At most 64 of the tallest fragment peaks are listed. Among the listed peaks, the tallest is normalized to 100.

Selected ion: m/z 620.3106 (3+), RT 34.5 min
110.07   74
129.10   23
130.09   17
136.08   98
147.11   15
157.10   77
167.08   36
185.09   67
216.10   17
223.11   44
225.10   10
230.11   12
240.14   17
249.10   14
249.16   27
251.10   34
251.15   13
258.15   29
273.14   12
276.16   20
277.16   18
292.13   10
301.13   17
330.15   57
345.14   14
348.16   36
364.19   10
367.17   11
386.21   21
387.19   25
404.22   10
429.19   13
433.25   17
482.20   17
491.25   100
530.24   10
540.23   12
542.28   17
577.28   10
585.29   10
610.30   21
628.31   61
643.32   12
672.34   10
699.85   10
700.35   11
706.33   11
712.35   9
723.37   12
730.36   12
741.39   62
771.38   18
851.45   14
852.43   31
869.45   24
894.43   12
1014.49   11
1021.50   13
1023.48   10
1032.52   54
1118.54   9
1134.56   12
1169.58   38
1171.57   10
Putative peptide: PSYLTQHYQLHSQEK
Certainty: 99%
PTMs: none
Molecular formula: C83H123N23O26
Theoretical neutral mass: 1857.9010 Da
Intensity explained: 87%
Bond coverage: 12 of 14
From protein: Zinc finger imprinted 2 (ZIM2, Q9NZV7)
Organism: Homo sapiens
Neutral mass: 1857.910 Da
Residues the ladder does not order: P1-S2, T5-Q6
Identified fragments: {"y4": 491.25, "immonium Y": 136.08, "a2": 157.10, "immonium H": 110.07, "b2": 185.09, "y6": 741.39, "y5": 628.31, "b3-H2O": 330.15, "y8": 1032.52, "internal SY-CO": 223.11, "y9": 1169.58, "b2-H2O": 167.08, "b3": 348.16, "internal SY": 251.10, "y7-NH3": 852.43, "y2-H2O": 258.15, "internal YL-CO": 249.16, "y3-NH3": 387.19, "y7": 869.45, "y1-H2O": 129.10, "y3-H2O": 386.21, "y5-H2O": 610.30, "y2": 276.16, "internal YL": 277.16, "internal HY": 301.13, "internal SQ": 216.10, "internal HYQL": 542.28, "internal HSQE": 482.20, "y1-NH3": 130.09, "y1": 147.11, "y7-H2O": 851.45, "internal SQE": 345.14, "internal LH": 251.15, "internal QHY": 429.19, "internal HY-CO": 273.14, "internal TQ": 230.11, "internal TQH": 367.17, "y11++ 13C": 700.35, "y9++": 585.29, "internal TQHY": 530.24, "internal YQ": 292.13, "y3": 404.22, "internal HS": 225.10, "b6-H2O": 672.34, "y11++": 699.85, "internal SYL": 364.19, "b9": 1118.54}

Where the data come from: Organism: Homo sapiens. Proteins were subjected to digestion with trypsin. Method used for fragmentation: HCD.